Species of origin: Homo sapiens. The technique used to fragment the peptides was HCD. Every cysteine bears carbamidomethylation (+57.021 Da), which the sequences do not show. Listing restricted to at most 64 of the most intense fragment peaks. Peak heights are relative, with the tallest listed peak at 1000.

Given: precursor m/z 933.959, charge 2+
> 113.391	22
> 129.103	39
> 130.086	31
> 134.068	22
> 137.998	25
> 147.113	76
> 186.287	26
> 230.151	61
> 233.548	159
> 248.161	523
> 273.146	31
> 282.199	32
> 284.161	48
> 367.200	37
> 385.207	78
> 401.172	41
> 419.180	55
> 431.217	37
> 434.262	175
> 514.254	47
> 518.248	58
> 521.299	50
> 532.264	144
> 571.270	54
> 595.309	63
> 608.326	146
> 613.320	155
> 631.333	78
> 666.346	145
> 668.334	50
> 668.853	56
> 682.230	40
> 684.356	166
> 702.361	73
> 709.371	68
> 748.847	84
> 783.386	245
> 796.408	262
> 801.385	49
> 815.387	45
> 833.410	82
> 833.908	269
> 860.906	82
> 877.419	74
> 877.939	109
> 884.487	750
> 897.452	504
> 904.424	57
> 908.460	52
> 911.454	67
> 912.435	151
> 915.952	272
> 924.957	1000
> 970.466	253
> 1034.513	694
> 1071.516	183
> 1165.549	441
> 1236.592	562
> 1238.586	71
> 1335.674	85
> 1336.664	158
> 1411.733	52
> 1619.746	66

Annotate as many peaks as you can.
precursor-H2O^2 (924.957); y10 (1034.513); y12 (1236.592); y2 (248.161); y9 (897.452); y11 (1165.549); y16^2 (833.908); y8 (796.408); b9 (970.466); y15^2 (783.386); b10 (1071.516); y4 (434.262); b7-H2O (684.356); b6-H2O (613.320); y6 (608.326); b5 (532.264); y13 (1335.674); b8 (833.410); b17^2 (860.906); b4-H2O (385.207); b6 (631.333); y1 (147.113); y17^2 (877.419); b7 (702.361); y7 (709.371); b16 (1619.746); y2-H2O (230.151); int. STTE (419.180); y5 (521.299); y13^2 (668.334); b16-H2O^2 (801.385); b3-H2O (284.161); b5-H2O (514.254); b8-H2O (815.387); y1-H2O (129.103); int. TTEV (431.217); y1-NH3 (130.086)

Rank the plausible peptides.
{"LSTTEVAMHTSTSSSVTK": "99%"}

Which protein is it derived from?
Glycophorin-B (GYPB, P06028), residues 20 to 37 (not unique: other genes encoding it, 1).

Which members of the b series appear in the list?
b5, b6, b7, b8, b9, b10, b16 and b17.

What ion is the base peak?
The peak at m/z 924.957 is precursor-H2O^2: the whole peptide after loss of water.